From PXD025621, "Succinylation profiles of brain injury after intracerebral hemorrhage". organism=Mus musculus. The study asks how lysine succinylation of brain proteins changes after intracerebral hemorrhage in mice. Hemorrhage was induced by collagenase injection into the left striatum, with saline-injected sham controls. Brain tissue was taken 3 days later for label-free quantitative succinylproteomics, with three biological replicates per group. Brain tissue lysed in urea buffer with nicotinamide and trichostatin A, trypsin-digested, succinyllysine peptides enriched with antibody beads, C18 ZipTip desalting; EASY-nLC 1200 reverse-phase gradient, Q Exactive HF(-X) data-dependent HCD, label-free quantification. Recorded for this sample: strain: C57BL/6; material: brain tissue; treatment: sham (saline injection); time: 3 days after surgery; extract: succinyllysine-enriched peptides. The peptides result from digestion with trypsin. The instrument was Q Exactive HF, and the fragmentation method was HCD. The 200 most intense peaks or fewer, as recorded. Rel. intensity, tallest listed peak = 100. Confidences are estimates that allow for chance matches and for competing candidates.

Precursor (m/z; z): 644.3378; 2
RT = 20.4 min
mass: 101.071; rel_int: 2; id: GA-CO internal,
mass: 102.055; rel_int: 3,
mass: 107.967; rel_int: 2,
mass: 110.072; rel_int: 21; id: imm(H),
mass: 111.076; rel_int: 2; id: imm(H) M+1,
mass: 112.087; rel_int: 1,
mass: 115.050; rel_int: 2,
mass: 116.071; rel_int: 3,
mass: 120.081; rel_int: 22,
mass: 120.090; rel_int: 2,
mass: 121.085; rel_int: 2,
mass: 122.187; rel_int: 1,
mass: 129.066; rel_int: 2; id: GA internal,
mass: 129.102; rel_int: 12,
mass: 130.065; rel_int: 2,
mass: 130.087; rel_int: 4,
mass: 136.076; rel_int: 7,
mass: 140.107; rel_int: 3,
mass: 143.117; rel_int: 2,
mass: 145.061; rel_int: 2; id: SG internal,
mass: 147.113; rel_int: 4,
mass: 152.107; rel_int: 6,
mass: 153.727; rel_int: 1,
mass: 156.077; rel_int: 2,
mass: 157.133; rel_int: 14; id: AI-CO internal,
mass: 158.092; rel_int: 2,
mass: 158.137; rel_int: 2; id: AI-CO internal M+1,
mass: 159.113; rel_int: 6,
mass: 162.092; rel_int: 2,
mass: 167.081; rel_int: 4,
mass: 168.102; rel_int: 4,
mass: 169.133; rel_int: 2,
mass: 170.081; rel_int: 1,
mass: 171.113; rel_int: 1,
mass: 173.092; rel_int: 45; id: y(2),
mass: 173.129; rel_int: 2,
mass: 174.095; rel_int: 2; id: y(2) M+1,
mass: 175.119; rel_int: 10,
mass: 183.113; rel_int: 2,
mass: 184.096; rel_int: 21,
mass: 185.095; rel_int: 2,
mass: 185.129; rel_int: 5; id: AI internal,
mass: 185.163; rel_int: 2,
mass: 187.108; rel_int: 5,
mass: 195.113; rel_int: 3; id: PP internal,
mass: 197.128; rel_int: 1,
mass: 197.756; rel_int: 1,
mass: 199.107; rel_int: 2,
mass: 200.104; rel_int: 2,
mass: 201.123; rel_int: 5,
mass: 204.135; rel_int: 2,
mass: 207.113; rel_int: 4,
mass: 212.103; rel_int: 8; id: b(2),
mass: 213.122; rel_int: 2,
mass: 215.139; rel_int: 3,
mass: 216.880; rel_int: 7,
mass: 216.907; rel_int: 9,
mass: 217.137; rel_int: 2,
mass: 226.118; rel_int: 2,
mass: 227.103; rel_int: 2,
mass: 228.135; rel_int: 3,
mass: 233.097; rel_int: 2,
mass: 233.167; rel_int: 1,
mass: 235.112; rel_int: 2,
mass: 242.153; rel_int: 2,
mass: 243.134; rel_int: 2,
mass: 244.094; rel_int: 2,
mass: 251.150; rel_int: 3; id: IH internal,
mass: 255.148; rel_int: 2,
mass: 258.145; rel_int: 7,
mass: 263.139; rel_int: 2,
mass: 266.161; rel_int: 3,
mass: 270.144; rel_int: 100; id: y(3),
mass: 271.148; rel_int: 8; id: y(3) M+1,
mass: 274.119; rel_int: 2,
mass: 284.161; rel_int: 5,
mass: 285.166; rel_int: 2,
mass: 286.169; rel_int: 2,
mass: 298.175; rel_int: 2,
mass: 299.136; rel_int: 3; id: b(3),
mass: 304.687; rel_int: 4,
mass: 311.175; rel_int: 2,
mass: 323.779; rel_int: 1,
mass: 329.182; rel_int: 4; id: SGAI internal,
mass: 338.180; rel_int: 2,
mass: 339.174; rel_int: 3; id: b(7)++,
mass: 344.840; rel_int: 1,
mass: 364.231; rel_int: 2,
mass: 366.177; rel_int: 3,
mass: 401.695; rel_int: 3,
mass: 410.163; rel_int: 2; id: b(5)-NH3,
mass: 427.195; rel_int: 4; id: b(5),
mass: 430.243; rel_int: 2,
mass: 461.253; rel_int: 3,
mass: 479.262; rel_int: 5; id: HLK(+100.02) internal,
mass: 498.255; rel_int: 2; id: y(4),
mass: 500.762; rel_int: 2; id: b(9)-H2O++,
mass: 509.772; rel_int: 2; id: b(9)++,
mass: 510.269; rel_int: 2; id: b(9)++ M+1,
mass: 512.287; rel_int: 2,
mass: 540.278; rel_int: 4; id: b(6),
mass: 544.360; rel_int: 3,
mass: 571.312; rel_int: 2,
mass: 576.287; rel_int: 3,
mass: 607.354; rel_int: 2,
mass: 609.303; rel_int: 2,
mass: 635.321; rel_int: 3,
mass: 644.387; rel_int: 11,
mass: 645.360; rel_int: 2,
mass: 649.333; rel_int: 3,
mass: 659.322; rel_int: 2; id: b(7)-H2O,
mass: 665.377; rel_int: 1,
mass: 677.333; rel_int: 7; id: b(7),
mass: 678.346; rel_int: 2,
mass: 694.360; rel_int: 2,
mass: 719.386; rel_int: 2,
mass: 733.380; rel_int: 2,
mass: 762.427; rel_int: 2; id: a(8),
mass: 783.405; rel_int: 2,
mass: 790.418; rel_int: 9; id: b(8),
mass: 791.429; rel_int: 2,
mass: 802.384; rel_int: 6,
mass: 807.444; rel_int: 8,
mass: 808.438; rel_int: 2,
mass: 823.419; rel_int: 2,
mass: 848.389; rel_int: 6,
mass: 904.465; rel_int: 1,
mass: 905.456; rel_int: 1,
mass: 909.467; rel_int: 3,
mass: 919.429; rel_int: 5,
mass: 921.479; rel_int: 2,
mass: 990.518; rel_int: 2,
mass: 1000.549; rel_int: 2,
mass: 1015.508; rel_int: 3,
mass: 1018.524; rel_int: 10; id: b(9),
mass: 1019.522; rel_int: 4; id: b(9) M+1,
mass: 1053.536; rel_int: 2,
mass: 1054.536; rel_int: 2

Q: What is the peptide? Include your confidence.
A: PNSGAIHLK(+100.02)PPG
P(correct): 90%